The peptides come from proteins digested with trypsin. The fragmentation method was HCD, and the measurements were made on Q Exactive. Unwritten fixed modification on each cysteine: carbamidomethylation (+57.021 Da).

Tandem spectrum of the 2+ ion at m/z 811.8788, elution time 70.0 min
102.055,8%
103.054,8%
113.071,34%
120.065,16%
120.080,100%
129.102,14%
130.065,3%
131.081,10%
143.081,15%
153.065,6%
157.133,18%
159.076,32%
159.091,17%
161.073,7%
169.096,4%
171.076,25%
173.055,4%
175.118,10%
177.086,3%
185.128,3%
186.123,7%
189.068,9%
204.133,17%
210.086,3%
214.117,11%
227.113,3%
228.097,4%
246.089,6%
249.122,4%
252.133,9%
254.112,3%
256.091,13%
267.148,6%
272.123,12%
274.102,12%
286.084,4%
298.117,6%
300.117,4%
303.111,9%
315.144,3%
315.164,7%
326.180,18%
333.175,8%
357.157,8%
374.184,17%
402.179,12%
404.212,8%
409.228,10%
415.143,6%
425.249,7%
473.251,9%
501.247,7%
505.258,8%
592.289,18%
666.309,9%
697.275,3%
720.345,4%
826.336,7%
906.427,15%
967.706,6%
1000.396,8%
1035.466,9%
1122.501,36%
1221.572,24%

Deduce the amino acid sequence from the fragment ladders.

The precursor sits at m/z 811.8788 with charge 2+, so the neutral mass is 1621.743 Da.

y ladder (C-terminus first), start = water + proton (19.018):
y2 204.133: +185.115 = possibly G + K (order not shown)
y3 333.175: +129.042 = E
y4 404.212: +71.037 = A
y5 505.258: +101.046 = T
y6 592.289: +87.031 = S
y7 720.345: +128.056 = Q
y8 906.427: +186.082 = W
y9 1035.466: +129.039 = E
y10 1122.501: +87.035 = S
y11 1221.572: +99.071 = V
MH+ exceeds the last y ion by 401.18, corresponding to a gap, left open

The b-ion series, read from the N-terminus, with a start of 1.007 (one proton):
b2 189.068: +188.061 = possibly G + M, or S + T (order not shown)
b3 246.089: +57.021 = G
b4 303.111: +57.022 = G
b5 402.179: +99.068 = V
b6 501.247: +99.068 = V

Partial sequence: {188.061}GGVVSEWQSTAE{185.115}.

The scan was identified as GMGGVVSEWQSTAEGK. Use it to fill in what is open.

188.061 Da is GM, whose residues add up to 188.062.
185.115 Da is GK, whose residues add up to 185.116.
The whole peptide comes to 1621.741 Da, against 1621.743 measured.

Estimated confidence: 99%
Peak identities: {"y(10)": 1122.501, "y(11)": 1221.572, "y(6)": 592.289, "y(2)": 204.133, "imm. W": 159.091, "a(5)": 374.184, "y(8)": 906.427, "y(1)-H2O": 129.102, "b(5)": 402.179, "internal-GGV": 214.117, "b(4)": 303.111, "b(2)": 189.068, "a(6)": 473.251, "y(9)": 1035.466, "y(5)": 505.258, "y(3)": 333.175, "imm. E": 102.055, "y(4)": 404.212, "b(6)": 501.247, "y(3)-H2O": 315.164, "y(2)-H2O": 186.123, "a(2)": 161.073, "b(3)": 246.089, "y(7)": 720.345}